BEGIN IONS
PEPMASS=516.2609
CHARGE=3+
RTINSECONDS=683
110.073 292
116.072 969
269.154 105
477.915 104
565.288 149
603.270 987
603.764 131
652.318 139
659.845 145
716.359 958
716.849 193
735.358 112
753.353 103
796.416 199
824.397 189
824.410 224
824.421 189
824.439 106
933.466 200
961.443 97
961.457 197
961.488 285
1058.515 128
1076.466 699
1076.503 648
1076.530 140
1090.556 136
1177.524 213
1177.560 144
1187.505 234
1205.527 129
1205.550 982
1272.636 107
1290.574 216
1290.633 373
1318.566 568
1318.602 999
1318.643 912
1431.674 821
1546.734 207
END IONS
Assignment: DRVGHSTAHDEIIP (99%)
Monoisotopic mass: 1545.7536 Da
Mass error: +4.7 ppm
Bond coverage: 10 of 13
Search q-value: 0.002
Source protein: Malectin (MLEC, Q14165)
Position in protein: 157-170
Measured neutral mass: 1545.761 Da
Explained peaks: 110.07 imm H, 116.07 y1, 477.92 y13(3+), 565.29 b5, 603.27 b11(2+), 603.76 b11(2+) 13C, 652.32 b6, 716.36 b13(2+), 716.85 b13(2+) 13C, 735.36 b7-18, 753.35 b7, 796.42 a8, 824.40 b8, 933.47 a9, 961.46 b9, 1058.52 b10-18, 1076.50 b10, 1177.52 a11, 1187.51 b11-18, 1205.53 b11, 1290.63 a12, 1318.60 b12, 1431.67 b13

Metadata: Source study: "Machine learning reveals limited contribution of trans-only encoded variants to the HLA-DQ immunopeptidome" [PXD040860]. The sample under study is from Homo sapiens. The sample: run type: fraction series; strain: IHW09063; material: HLA-homozygous B lymphoblastoid cells; medium: RPMI with 15% fetal bovine serum and sodium pyruvate; extract: HLA-DQ-bound peptides (SPVL3 antibody affinity eluate); fraction: RP-HPLC fraction 18. These peptides were analyzed without prior protease digestion. Data were collected on TripleTOF 5600.